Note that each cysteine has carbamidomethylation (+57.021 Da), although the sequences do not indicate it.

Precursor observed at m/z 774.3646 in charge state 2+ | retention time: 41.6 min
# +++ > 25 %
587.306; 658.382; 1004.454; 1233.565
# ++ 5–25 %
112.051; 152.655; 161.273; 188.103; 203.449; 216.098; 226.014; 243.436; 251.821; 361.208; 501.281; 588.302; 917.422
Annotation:
a2	188.103
b2	216.098
y3	361.208
y5	587.306
y9	917.422
y10	1004.454
y12	1233.565
ID: NTVTQSASGDPEVDK (90%)
Modifications: none; Monoisotopic mass: 1546.7111 Da; Error: +2.3 ppm; Bond coverage: 6 of 14; Protein's organism: Mus musculus; Precursor neutral mass: 1546.715 Da; Order not fixed by the main ion series: N1-T2, T4-Q5, A7-D10, P11-E12, V13-K15

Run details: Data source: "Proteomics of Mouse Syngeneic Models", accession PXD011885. The biological material was derived from Mus musculus. The sample: strain: EMT6; tumor type: breast cancer; extract: membrane-enriched fraction. Digestion: trypsin. These are HCD spectra acquired on Q Exactive.